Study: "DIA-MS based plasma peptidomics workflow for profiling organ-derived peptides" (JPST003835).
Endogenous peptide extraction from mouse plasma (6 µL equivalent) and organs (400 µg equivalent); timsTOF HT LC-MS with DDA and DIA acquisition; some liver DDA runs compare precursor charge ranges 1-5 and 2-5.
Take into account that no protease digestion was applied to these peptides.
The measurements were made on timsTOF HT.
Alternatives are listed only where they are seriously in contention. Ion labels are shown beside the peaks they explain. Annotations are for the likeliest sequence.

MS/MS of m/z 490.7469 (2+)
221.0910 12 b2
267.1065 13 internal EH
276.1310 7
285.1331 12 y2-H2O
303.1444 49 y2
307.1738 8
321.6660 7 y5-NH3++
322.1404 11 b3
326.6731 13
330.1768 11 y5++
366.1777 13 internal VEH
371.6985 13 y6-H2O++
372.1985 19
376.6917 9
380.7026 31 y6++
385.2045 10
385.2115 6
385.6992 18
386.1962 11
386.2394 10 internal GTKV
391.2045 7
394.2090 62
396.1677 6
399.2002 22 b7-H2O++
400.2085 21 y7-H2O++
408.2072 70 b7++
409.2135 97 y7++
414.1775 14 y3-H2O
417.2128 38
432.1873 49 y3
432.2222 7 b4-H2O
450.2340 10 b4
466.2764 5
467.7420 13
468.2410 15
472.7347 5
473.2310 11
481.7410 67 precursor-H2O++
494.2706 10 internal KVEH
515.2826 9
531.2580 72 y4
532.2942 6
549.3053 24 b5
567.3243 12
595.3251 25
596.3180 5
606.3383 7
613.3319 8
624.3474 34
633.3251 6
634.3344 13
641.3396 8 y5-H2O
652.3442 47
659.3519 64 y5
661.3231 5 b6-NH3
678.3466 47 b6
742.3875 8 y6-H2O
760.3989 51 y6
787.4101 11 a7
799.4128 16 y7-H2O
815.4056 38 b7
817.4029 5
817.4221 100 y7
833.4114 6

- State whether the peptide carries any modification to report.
  No modifications to list.

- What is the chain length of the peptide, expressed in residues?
  Peptide length = 8 residues.

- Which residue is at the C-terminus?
  The residue is phenylalanine (F).

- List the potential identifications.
  YGTKVEHF (prob. 99%)

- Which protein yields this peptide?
  Sterol carrier protein 2 (Scp2, P32020), residues 174 to 181.

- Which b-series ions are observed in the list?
  b2, b3, b4, b5, b6 and b7.